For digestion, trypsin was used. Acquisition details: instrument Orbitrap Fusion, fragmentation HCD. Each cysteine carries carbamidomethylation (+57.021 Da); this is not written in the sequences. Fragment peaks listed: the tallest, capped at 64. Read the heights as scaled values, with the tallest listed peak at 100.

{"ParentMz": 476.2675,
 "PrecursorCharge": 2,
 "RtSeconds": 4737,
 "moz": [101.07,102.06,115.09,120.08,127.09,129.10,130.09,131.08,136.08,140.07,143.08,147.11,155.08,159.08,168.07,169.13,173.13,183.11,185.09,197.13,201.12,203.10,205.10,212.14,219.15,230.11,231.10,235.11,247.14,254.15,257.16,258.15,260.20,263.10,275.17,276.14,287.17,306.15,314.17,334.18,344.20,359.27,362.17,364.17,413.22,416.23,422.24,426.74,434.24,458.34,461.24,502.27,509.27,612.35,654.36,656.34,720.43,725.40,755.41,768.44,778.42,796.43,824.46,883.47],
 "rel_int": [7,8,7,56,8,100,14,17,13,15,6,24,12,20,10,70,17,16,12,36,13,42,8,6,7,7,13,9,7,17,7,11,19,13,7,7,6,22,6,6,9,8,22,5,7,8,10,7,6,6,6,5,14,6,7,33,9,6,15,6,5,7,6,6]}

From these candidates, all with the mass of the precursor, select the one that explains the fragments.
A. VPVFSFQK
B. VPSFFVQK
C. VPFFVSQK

A
How many b and y ions does each candidate match? 8 for A, 5 for B and 6 for C.

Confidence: 99%
Fragment annotation:
ion	m/z
y1-18	129.10
a2	169.13
imm. F	120.08
b2	197.13
y5	656.34
y1	147.11
y6	755.41
y1-17	130.09
y4	509.27
y2-17	258.15
y3	422.24
internal-PVF	344.20
imm. Q	101.07
y7^2+	426.74
y2-18	257.16
y2	275.17
internal-VFS	334.18